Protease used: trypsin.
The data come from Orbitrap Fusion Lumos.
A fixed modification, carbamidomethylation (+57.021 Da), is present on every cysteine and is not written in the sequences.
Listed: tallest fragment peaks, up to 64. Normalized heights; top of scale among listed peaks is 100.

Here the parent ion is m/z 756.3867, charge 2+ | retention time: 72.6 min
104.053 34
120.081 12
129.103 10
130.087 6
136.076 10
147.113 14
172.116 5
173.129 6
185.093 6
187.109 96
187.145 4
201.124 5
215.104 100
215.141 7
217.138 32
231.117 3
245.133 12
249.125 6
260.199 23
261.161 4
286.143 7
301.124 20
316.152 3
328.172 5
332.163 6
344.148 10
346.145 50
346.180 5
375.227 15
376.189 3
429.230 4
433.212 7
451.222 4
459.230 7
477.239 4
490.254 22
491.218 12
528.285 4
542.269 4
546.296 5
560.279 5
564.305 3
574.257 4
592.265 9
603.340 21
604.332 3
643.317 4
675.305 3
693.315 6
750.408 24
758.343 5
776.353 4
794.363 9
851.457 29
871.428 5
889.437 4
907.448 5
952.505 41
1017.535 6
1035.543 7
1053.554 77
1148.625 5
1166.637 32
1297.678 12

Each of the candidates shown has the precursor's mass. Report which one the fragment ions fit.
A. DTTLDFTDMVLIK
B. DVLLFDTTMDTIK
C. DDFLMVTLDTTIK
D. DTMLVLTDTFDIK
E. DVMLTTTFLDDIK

The answer is E.

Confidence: 0.99
Ions assigned: 147.113 is y1, 260.199 is y2, 375.227 is y3, 490.254 is y4, 603.340 is y5, 750.408 is y6, 851.457 is y7, 952.505 is y8, 1053.554 is y9, 1166.637 is y10, 1297.678 is y11, 215.104 is b2, 346.145 is b3, 459.230 is b4, 560.279 is b5, 129.103 is y1-H2O, 130.087 is y1-NH3, 1035.543 is y9-H2O, 1148.625 is y10-H2O, 542.269 is b5-H2O, 643.317 is b6-H2O, 187.109 is a2, 187.145 is int LT-CO, 215.141 is int LT, 217.138 is int ML-CO, 231.117 is int VM, 245.133 is int ML, 249.125 is int TF, 261.161 is int FL, 328.172 is int MLT-H2O, 344.148 is int LDD, 346.180 is int MLT, 376.189 is int FLD, 451.222 is int TTTF, 477.239 is int TFLD, 491.218 is int FLDD, 104.053 is M immonium, 120.081 is F immonium